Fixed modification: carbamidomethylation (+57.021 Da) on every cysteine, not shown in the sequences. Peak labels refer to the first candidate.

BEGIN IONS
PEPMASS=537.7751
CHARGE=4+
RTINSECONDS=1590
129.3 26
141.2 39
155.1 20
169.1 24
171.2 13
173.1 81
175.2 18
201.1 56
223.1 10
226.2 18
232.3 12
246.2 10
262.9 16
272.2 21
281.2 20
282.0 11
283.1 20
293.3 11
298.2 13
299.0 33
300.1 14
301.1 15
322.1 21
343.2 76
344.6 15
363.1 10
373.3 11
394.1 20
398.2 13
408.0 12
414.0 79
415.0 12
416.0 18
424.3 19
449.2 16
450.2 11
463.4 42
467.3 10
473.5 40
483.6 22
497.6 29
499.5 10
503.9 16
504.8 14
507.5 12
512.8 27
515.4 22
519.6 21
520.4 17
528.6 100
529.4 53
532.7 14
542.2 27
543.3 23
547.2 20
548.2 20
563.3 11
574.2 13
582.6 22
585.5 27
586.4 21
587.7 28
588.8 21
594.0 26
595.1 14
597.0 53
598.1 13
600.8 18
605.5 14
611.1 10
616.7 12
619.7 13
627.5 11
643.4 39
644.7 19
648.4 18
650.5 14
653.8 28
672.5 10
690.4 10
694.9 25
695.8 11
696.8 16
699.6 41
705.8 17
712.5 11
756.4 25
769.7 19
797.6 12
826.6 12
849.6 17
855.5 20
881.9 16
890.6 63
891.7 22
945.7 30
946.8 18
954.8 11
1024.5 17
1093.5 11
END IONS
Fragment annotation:
m/z 173.1: a2
m/z 175.2: y1
m/z 201.1: b2
m/z 246.2: y2
m/z 298.2: b3
m/z 343.2: y3
m/z 542.2: y5
m/z 643.4: y6
m/z 672.5: y12(2+)
m/z 696.8: b13(2+)
m/z 756.4: y7
m/z 855.5: y8
m/z 890.6: y16(2+)
Match: AEPAPAMHHHDVVLTQAPAR
Reliability: 99%
Theoretical neutral mass: 2147.0694 Da | Share of listed intensity explained: 20% | Bond coverage: 11 of 19 | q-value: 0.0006 | From protein: Cell division protein FtsZ (ftsZ, A0AAX3WBU7) | Protein positions: 407-426 | Neutral mass: 2147.071 Da | Residues whose order the peaks leave open: A1-E2, P5-H8, H9-V12, Q16-A17

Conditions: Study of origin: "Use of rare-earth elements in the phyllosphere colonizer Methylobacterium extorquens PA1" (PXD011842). Source organism: Methylorubrum extorquens PA1. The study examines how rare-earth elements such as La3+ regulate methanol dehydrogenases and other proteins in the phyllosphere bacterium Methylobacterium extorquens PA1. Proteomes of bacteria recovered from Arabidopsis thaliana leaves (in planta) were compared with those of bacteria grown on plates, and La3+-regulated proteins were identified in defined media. Proteins were proteolysed with trypsin. Fragmentation: HCD; instrument: Orbitrap Fusion. Fragment m/z values are accurate only to about 0.5.